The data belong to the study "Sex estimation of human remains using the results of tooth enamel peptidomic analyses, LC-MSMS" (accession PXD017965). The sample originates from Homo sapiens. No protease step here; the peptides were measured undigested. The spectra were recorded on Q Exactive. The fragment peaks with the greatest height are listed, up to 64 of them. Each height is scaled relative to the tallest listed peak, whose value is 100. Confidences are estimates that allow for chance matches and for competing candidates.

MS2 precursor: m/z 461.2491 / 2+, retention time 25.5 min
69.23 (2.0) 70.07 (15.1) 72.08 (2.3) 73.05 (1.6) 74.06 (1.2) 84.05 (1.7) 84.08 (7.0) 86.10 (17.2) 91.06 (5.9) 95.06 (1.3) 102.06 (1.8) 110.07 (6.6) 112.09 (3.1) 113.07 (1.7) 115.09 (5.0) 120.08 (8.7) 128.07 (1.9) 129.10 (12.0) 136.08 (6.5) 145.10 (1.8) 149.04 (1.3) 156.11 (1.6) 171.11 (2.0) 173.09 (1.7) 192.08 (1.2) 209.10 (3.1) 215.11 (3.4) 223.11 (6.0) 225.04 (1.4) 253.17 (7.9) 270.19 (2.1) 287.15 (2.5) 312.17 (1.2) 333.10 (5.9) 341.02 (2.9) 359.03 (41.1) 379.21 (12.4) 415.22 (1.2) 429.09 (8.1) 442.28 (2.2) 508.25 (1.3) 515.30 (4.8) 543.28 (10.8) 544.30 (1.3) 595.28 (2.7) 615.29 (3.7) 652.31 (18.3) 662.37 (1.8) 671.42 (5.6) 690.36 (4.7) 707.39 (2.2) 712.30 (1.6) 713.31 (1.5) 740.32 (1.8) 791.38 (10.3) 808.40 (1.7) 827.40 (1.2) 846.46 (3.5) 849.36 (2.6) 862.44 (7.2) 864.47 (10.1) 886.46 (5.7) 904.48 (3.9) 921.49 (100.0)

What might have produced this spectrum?
1. LRGSEFRG (confidence 0.99)

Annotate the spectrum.
379.21 is y3, 508.25 is y4, 595.28 is y5, 652.31 is y6, 808.40 is y7, 270.19 is b2, 543.28 is b5, 690.36 is b6, 846.46 is b7, 215.11 is y2-NH3, 791.38 is y7-NH3, 253.17 is b2-NH3, 415.22 is b7-NH3^2, 515.30 is a5, 921.49 is precursor, 84.05 is imm. E-H2O, 86.10 is imm. L/I, 102.06 is imm. E, 112.09 is imm. R-NH3, 120.08 is imm. F

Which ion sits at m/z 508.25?
m/z 508.25, ion y4, the last 4 residues (EFRG), charge 1+.